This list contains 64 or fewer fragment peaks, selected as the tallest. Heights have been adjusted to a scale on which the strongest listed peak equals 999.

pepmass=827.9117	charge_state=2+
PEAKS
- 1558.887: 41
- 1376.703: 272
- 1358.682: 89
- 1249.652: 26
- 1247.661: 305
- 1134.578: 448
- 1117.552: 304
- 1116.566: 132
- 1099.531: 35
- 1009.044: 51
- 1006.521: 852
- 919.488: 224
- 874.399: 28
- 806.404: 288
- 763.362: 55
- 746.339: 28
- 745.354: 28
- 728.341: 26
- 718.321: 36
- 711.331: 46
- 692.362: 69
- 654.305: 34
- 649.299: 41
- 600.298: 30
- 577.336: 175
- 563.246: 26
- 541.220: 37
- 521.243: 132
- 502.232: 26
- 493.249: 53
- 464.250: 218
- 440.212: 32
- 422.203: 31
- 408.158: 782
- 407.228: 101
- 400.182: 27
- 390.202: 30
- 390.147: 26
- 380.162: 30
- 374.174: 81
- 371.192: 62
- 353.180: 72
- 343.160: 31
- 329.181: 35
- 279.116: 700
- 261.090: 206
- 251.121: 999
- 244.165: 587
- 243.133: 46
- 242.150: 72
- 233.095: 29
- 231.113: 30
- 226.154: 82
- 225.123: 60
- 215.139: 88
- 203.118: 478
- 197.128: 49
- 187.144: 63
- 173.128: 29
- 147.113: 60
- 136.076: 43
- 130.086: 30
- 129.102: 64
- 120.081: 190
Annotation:
147.113  y1
244.165  y2
407.228  y3
464.250  y4
577.336  y5
692.362  y6
806.404  y7
919.488  y8
1006.521  y9
1134.578  y10
1247.661  y11
1376.703  y12
279.116  b2
408.158  b3
521.243  b4
649.299  b5
129.102  y1-H2O
130.086  y1-NH3
226.154  y2-H2O
390.202  y3-NH3
1116.566  y10-H2O
1117.552  y10-NH3
1358.682  y12-H2O
390.147  b3-H2O
718.321  b6-H2O
251.121  a2
380.162  a3
493.249  a4
215.139  int EL-CO
225.123  int EL-H2O
233.095  int ME-CO
242.150  int LQ
243.133  int EL
261.090  int ME
329.181  int LQS
343.160  int LND
353.180  int ELQ-H2O
371.192  int ELQ
374.174  int MEL
400.182  int NDLG
502.232  int MELQ
120.081  immonium F
136.076  immonium Y
Peptide: FMELQSLNDLGYPK, probability 0.99
Chemical formula: C75H115N17O23S; Theoretical neutral mass: 1653.8072 Da; Mass error: +1.0 ppm; Explained intensity: 87%; Cleavages seen: 12 of 13; Stretches of unproven order: F1-M2

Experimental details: The sample analysed here came from Arabidopsis thaliana. The sample: strain: Col-0; material: root; treatment: biotin 150 µM, 1 h; extract: streptavidin pull-down of biotinylated proteins. Enzyme: trypsin. The spectra were recorded on Q Exactive HF. Processing: isotope clusters collapsed and converted to charge 1; other peaks left as measured.